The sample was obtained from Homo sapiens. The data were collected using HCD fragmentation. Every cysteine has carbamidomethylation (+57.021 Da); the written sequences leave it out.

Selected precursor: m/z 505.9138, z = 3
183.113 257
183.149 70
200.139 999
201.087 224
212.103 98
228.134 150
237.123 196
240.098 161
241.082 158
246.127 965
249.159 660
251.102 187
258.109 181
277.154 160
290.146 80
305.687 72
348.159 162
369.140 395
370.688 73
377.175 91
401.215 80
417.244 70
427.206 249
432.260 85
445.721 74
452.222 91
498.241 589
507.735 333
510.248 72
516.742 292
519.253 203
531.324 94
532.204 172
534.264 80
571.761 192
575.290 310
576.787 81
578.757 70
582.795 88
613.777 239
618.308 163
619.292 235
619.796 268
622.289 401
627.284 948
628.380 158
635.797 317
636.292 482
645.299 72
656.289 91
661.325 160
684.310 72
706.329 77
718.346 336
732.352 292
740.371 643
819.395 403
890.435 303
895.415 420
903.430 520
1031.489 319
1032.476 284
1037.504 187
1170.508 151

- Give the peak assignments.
  y2 +DR at 290.146, y3 +H at 427.206, y4 +A at 498.241, y5 +E at 627.284, y6 +L at 740.371, y6(2+) at 370.688, y7 +Y at 903.430, y7(2+) at 452.222, y8 +Q at 1031.489, b2 +NL at 228.134, y8-17(2+) at 507.735, y9-18(2+) at 571.761, y10-18(2+) at 635.797, y10-17(2+) at 636.292, a2 at 200.139

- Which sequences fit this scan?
  NLQEQYLEAHDR
Conf.: 99%
Probable second peptide in the scan: CIPNHYAEDLER (3+), giving y3 at 417.244, y6 at 732.352, y7 at 895.415, y8 at 1032.476